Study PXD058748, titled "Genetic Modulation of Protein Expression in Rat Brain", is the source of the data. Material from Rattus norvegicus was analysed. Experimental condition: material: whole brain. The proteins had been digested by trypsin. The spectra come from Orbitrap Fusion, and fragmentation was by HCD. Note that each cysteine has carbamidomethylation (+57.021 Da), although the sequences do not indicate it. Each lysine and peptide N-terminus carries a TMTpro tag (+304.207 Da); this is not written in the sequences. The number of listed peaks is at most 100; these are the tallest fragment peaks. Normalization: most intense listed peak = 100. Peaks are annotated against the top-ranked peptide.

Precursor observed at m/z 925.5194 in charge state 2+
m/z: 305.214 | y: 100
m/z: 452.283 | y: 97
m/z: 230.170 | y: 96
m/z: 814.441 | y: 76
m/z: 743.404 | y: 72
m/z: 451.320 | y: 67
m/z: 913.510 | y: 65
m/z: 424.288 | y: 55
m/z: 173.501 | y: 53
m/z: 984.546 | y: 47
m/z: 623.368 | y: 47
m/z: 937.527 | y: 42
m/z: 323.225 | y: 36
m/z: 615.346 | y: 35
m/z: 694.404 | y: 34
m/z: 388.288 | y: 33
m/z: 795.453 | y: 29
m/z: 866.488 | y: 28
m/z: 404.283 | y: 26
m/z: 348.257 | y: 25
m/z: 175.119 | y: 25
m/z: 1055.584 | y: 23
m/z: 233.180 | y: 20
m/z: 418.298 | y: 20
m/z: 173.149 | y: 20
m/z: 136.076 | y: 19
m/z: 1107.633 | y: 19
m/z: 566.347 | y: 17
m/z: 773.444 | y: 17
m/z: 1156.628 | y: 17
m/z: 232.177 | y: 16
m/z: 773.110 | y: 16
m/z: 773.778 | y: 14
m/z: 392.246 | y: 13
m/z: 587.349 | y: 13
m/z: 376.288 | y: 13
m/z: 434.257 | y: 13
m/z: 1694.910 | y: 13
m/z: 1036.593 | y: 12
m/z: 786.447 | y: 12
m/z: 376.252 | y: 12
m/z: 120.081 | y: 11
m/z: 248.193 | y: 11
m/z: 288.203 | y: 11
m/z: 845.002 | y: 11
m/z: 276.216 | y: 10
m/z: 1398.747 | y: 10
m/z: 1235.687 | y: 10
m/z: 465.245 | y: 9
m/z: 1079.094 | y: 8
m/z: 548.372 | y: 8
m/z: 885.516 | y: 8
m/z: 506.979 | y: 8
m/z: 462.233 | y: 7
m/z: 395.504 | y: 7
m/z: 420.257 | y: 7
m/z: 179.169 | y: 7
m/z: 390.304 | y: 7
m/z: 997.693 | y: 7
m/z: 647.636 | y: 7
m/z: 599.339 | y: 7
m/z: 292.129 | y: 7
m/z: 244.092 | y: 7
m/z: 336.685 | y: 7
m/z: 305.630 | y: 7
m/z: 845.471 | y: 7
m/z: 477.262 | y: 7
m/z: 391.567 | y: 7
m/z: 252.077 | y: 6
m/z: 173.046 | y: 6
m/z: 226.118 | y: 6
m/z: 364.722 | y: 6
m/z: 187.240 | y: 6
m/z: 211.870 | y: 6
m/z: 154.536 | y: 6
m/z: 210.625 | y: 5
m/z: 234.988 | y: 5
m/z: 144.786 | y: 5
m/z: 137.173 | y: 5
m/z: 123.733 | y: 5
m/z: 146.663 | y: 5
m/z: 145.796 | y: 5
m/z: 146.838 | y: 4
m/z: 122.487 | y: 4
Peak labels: y2 at 566.347, y3 at 623.368, y4 at 694.404, y5 at 795.453, y6 at 866.488, y7 at 937.527, y8 at 1036.593, y9 at 1107.633, y10 at 1235.687, y11 at 1398.747, b1 at 452.283, b2 at 615.346, b3 at 743.404, b4 at 814.441, b5 at 913.510, b6 at 984.546, b7 at 1055.584, b8 at 1156.628, a1 at 424.288, a2 at 587.349, a4 at 786.447, a5 at 885.516, int YQ at 292.129, int YQAV at 462.233, imm. F at 120.081, imm. Y at 136.076, tag ion at 305.214
Best candidate: FYQAVAATAGKD - 0.99
Mods: only the fixed ones; Elemental formula: C72[13C]14H134N16[15N]4O24; Precursor error: +0.6 ppm; Share of listed intensity explained: 53%; Protein match: Similar to human chromosome 14 open reading frame 119 (C15h14orf119, B0BN25); Taxon: Rattus norvegicus; Observed mass: 1849.024 Da